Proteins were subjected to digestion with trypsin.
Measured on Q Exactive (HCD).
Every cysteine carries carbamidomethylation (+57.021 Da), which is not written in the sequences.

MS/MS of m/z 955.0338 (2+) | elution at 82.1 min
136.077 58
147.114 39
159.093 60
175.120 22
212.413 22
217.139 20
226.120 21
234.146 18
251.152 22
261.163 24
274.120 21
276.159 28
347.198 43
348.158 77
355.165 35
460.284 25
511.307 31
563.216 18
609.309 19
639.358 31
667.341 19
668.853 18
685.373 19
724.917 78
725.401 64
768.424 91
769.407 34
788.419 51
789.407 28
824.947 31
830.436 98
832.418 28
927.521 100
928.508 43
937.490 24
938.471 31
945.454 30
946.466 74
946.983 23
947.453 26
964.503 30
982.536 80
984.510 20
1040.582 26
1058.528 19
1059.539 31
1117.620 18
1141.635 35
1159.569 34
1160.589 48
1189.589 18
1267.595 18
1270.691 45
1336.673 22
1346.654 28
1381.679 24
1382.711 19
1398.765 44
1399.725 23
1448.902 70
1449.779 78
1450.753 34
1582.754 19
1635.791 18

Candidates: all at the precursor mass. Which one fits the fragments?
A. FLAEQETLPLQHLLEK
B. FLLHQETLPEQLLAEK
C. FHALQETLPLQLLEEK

It is B, FLLHQETLPEQLLAEK.

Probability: 0.90
Annotated peaks:
927.521  y8+
768.424  b6+
982.536  b8+
1449.779  b12+
725.401  b12++
1270.691  y11+
1398.765  y12+
347.198  y3+
147.114  y1+
355.165  int(PEQ)
1141.635  y10+
639.358  b5+
511.307  b4+
824.947  y14++
276.159  y2+
1040.582  y9+
460.284  y4+
261.163  b2+
1336.673  b11+
668.853  b11++